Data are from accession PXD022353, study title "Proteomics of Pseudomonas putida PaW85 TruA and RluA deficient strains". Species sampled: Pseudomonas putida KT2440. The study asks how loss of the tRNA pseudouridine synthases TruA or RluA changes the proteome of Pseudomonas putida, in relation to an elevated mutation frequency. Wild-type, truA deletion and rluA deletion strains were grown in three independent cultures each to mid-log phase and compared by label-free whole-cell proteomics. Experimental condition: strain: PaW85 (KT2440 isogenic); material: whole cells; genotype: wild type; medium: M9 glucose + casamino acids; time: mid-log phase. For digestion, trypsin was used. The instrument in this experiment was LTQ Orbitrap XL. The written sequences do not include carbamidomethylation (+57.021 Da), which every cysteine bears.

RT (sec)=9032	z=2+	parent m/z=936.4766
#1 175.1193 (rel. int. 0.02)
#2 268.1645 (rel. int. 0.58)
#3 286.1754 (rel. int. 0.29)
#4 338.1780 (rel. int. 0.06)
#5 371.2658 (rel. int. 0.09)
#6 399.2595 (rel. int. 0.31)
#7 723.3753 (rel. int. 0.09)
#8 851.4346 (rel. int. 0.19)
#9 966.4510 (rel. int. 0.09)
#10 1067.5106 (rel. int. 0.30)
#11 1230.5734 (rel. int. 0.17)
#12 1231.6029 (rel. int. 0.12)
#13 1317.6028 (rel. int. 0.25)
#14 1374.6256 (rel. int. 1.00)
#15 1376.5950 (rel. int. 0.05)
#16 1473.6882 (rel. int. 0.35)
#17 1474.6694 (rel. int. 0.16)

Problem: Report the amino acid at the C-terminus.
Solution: That is arginine (R).

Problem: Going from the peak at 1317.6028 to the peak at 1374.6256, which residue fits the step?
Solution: gap=57.0228; residue=glycine (G); residue mass=57.0215

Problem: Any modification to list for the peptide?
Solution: No, nothing to report.

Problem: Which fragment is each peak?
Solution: 175.12 = y1+ +R | 338.18 = y2+ +Y | 723.38 = y6+ | 851.43 = y8+ +GA | 1067.51 = y10+ +TD | 1230.57 = y11+ +Y | 1317.60 = y12+ +S | 1374.63 = y13+ +G | 1473.69 = y14+ +V | 286.18 = b3+ +ATL | 399.26 = b4+ +L | 268.16 = b3-H2O+ | 371.27 = a4+

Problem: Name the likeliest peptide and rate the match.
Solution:
* ATLLVGSYTDGASQGIYR: 99%

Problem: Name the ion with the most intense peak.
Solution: The ion y13+ gives the peak at m/z 1374.6256; it corresponds to the last 13 residues (GSYTDGASQGIYR), charge 1+.

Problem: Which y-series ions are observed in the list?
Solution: y1, y2, y6, y8, y10, y11, y12, y13 and y14.

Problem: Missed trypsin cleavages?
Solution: No.

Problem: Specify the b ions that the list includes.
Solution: b3 and b4.